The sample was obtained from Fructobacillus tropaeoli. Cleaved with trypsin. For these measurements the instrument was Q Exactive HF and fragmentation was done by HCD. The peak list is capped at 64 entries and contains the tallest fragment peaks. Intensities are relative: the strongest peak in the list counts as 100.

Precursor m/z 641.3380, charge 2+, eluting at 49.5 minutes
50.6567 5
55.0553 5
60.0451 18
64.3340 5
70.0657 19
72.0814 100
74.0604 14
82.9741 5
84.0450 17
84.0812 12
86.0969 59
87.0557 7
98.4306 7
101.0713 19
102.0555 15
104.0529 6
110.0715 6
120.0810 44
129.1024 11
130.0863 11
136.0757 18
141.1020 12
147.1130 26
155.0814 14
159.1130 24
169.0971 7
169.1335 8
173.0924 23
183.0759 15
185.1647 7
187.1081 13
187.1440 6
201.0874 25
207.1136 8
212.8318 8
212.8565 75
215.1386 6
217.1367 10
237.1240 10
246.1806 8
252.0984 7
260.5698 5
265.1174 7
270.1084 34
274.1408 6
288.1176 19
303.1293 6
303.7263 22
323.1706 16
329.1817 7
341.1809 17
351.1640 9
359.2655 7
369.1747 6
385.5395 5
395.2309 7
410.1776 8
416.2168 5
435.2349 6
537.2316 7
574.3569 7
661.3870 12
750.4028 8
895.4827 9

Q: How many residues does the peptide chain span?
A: Its length is 12 residues.

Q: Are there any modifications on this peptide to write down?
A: Modifications to report: none.

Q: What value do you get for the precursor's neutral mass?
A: Using (m/z − 1.00728) × 2, the mass is 1280.661 Da.

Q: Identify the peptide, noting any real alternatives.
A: EASVSFSSQIVK - 0.99

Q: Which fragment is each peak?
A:
mz,ion
60.0451,imm S
72.0814,imm V
84.0450,imm E-H2O
84.0812,imm K-NH3
86.0969,imm L/I
101.0713,imm Q
102.0555,a1
120.0810,imm F
129.1024,y1-H2O
130.0863,y1-NH3
147.1130,y1
159.1130,internal-SV-CO
169.0971,internal-SV-H2O
173.0924,a2
183.0759,b2-H2O
187.1081,internal-SV
201.0874,b2
246.1806,y2
270.1084,b3-H2O
274.1408,internal-SVS
288.1176,b3
303.1293,internal-SSQ
329.1817,internal-SQI
359.2655,y3
369.1747,b4-H2O
416.2168,internal-SSQI
574.3569,y5
661.3870,y6
895.4827,y8

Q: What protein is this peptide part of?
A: Protein DltD (R53137_KAKDMLNK_00773, A0ABN9YRA3), residues 41 to 52; the same sequence is also encoded elsewhere (other genes: 1).